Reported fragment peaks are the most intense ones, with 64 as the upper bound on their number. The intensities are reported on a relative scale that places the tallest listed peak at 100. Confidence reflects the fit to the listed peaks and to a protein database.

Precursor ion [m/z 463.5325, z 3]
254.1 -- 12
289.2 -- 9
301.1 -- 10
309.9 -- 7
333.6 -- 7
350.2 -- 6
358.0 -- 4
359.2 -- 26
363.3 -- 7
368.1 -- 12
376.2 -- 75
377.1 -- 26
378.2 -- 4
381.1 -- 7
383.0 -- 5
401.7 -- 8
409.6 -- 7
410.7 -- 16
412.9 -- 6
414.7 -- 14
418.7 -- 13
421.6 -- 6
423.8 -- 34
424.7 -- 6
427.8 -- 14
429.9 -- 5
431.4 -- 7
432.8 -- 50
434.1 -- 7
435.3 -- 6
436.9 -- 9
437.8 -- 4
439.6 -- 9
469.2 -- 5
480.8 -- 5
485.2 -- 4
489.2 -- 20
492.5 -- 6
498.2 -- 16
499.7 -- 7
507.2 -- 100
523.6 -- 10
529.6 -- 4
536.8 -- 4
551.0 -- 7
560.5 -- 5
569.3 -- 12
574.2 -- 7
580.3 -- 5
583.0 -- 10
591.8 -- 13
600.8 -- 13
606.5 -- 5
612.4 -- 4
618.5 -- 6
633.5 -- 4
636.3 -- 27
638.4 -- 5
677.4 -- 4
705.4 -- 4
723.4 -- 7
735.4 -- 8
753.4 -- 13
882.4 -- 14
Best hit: STNHEPSEMSNR
Posterior probability: 0.99
Close rivals: -
PTMs: none
Molecular formula: C53H85N19O23S
Share of listed intensity explained: 57%
Peak identities:
  289.2 y2
  376.2 y3
  507.2 y4
  254.1 y4²⁺
  636.3 y5
  723.4 y6
  410.7 y7²⁺
  600.8 y10²⁺
  569.3 b5
  333.6 b6²⁺
  753.4 b7
  882.4 b8
  359.2 y3-NH3
  489.2 y4-H2O
  401.7 y7-H2O²⁺
  591.8 y10-H2O²⁺
  368.1 b7-H2O²⁺
  432.8 b8-H2O²⁺
  498.2 b9-H2O²⁺

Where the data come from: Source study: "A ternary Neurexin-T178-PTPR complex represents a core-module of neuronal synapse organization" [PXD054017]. Species in the dataset: Mus musculus and Rattus norvegicus. Sample details: material: brain membrane fraction; treatment: affinity purification with anti-GRM4; method: Orbitrap Elite, CID top10. Cleaved with trypsin. Fragmentation was done with CID. Fragments were measured at unit resolution, so match them within 0.5 m/z.